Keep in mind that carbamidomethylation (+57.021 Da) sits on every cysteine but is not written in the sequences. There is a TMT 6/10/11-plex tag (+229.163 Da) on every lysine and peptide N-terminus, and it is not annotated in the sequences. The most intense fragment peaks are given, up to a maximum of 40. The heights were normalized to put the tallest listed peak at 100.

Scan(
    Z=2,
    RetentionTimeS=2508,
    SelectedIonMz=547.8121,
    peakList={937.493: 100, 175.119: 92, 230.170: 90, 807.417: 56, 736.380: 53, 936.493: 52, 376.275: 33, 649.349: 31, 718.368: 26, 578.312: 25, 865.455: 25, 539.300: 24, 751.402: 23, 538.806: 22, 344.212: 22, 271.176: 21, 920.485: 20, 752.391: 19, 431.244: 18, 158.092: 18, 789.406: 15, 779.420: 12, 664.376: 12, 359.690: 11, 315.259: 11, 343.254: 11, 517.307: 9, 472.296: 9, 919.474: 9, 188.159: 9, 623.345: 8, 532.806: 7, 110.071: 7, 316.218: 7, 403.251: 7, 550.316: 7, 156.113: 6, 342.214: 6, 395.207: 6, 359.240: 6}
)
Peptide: NSFASALR
Confidence in the match: 99%
Close rivals: none close
Theoretical neutral mass: 1093.6083 Da | Matched intensity: 64% | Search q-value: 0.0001 | Neutral mass: 1093.610 Da
Fragment matches: 175.119 [y1], 359.240 [y3], 517.307 [y5], 664.376 [y6], 751.402 [y7], 344.212 [b1], 431.244 [b2], 578.312 [b3], 649.349 [b4], 736.380 [b5], 807.417 [b6], 158.092 [y1-NH3], 271.176 [y2-NH3], 342.214 [y3-NH3], 718.368 [b5-H2O], 789.406 [b6-H2O], 316.218 [a1], 403.251 [a2], 550.316 [a3], 779.420 [a6], 538.806 [parent-H2O(2+)], 539.300 [parent-NH3(2+)], 230.170 [whole tag]

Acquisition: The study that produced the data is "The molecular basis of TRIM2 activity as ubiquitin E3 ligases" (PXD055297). Species in the dataset: Homo sapiens and Mus musculus. Recorded for this sample: method: TMT isobaric labelling, high pH reversed-phase fractionation, nanoLC-MS/MS DDA; fraction: fraction 11. The digestion used trypsin. Tandem mass spectra were obtained by HCD.